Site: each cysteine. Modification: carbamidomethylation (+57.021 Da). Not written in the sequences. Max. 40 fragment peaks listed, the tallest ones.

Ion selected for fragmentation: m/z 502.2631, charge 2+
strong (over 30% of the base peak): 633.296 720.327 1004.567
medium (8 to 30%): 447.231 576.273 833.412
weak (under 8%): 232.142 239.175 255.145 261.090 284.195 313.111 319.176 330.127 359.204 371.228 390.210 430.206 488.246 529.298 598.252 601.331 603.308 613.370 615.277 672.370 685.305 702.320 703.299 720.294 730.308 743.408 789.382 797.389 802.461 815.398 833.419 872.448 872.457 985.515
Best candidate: GLLSGEGASGR (secure)
Modified residues: none
Molecular formula: C40H70N14O16
Calculated mass: 1002.5094 Da
Precursor mass error: +2.2 ppm
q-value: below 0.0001
Protein match: YicC-family protein (CCNA_01752, A0A0H3C858)
Protein positions: 236-246
Organism: Caulobacter vibrioides
Marked peaks:
232.142 → y2 +GR
319.176 → y3 +S
390.210 → y4 +A
447.231 → y5 +G
576.273 → y6 +E
633.296 → y7 +G
720.327 → y8 +S
833.412 → y9 +L
284.195 → b3 +GLL
371.228 → b4 +S
430.206 → y5-NH3
702.320 → y8-H2O
703.299 → y8-NH3
815.398 → y9-H2O

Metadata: Origin (species): Caulobacter vibrioides NA1000. Sample details: strain: NA1000; material: whole cells. Proteins were cut into peptides with trypsin. Acquisition was done on timsTOF Pro.